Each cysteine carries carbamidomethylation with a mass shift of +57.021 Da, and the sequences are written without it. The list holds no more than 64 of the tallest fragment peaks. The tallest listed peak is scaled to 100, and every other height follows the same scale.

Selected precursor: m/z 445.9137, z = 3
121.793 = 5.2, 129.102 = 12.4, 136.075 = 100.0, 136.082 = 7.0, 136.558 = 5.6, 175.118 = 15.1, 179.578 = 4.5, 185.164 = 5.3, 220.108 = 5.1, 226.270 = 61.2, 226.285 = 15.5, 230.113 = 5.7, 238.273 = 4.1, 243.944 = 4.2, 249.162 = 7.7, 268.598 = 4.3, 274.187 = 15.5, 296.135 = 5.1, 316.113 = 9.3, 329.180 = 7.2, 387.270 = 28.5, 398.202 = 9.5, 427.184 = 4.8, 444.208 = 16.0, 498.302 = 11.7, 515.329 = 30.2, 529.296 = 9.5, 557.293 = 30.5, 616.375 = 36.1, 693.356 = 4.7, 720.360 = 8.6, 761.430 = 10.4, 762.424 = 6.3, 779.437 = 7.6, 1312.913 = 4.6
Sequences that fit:
#1 KAEDIYTQLVR 99%
Modifications: none | Monoisotopic mass: 1334.7194 Da | Explained intensity: 67% | Bonds covered: 8 of 10 | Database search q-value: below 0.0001 | Order taken from the database: K1-E3
Annotation:
* 136.075 = immonium Y
* 175.118 = y1
* 230.113 = internal-TQ
* 274.187 = y2
* 316.113 = internal-AED
* 329.180 = b3
* 387.270 = y3
* 427.184 = b4-NH3
* 444.208 = b4
* 498.302 = y4-NH3
* 515.329 = y4
* 529.296 = a5
* 557.293 = b5
* 616.375 = y5
* 720.360 = b6
* 761.430 = y6-H2O
* 779.437 = y6

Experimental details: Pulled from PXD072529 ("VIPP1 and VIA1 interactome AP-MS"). Organisms in this study: Synechocystis sp. PCC 6803 and Chlamydomonas reinhardtii. Conditions of this sample: extract: co-immunoprecipitation eluate, in-gel trypsin digest. Proteolysis: trypsin. Spectra were acquired by HCD fragmentation.